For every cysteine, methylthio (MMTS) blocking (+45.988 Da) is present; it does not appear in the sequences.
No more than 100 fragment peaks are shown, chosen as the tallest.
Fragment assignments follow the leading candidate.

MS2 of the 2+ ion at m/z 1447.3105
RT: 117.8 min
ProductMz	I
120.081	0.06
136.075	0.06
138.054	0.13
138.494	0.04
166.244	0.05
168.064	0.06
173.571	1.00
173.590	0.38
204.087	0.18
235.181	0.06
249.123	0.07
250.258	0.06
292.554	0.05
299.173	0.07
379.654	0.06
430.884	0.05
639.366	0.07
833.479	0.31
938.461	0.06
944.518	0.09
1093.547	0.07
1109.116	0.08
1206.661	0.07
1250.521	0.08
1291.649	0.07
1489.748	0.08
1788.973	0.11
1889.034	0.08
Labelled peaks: 833.48 -> y(7)+ | 1093.55 -> y(9)+ | 1206.66 -> y(10)+ | 1788.97 -> y(16)+ | 944.52 -> y(17)++ | 299.17 -> b(4)+ | 120.08 -> immonium F
Call: ALGGIGPVDLLVNNAALVIMQ[Deamidated]PFLEVTK
Match confidence: tentative
Close rivals: ALGGIGPVDLLVNN[Deamidated]AALVIMQPFLEVTK (doubtful); ALGGIGPVDLLVN[Deamidated]NAALVIMQPFLEVTK (doubtful)
The doubt is over which residue is modified.
Precursor neutral mass: 2892.606 Da

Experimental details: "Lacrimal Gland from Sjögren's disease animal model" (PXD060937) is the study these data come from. Origin (species): Mus musculus. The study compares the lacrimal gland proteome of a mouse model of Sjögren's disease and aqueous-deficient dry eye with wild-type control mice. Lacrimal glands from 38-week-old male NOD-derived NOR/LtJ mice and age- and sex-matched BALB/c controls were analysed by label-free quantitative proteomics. Conditions of this sample: material: lacrimal gland; strain: NOR/LtJ (NOD-derived); health: Sjögren's disease model (dry eye); time: 38 weeks of age; extract: urea lysate, S-Trap tryptic digest. Enzymatic digestion was performed using trypsin. Tandem mass spectra were obtained on Orbitrap Fusion ETD by means of HCD fragmentation.